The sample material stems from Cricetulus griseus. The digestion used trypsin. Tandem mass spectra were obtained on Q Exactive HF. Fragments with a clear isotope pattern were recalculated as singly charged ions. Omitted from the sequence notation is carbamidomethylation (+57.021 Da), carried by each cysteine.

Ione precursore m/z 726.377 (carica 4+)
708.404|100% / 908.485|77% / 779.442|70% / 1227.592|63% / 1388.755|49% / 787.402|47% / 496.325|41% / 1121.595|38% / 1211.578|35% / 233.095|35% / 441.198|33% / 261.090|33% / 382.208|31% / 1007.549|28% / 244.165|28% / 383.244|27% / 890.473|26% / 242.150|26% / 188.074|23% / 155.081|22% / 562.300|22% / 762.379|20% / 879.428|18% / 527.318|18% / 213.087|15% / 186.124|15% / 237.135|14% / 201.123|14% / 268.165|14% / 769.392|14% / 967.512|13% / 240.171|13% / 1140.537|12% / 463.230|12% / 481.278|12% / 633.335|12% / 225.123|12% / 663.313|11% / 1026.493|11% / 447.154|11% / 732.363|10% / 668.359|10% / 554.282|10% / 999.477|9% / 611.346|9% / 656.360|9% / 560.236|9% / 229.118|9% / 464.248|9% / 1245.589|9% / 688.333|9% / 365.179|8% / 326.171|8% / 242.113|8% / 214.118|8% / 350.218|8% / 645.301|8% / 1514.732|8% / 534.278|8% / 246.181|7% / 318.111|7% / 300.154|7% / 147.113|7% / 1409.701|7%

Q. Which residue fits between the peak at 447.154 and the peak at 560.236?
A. The gap amounts to 113.082; the matching residue is leucine or isoleucine (L/I) at residue mass 113.084.

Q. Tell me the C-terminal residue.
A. Lysine (K)

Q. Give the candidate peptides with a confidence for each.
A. MEGEIKVPDLDISSPGINVEAPDIHVK (0.99)

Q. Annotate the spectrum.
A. 147.113: y1 | 155.081: internal-PG | 186.124: internal-NV-CO | 201.123: internal-IS | 213.087: internal-PD | 214.118: internal-NV | 229.118: internal-DL | 233.095: a2 | 237.135: internal-HV | 242.113: internal-SPG | 246.181: y2 | 261.090: b2 | 268.165: internal-PGI | 300.154: internal-GEI | 318.111: b3 | 326.171: internal-PDL | 350.218: internal-IHV | 382.208: internal-PGIN | 383.244: y3 | 441.198: internal-PDLD | 447.154: b4 | 463.230: internal-PDIH | 481.278: internal-PGINV | 496.325: y4 | 554.282: internal-PDLDI | 560.236: b5 | 562.300: internal-PDIHV | 611.346: y5 | 688.333: b6 | 708.404: y6 | 769.392: b7-H2O | 779.442: y7 | 787.402: b7 | 890.473: y8-H2O | 908.485: y8 | 999.477: b9 | 1007.549: y9 | 1121.595: y10 | 1227.592: b11 | 1388.755: y13 | 1409.701: b13-H2O | 1514.732: b14

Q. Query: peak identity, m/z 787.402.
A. m/z 787.402 is identified as b7, representing the first 7 residues (MEGEIKV), charge 1+.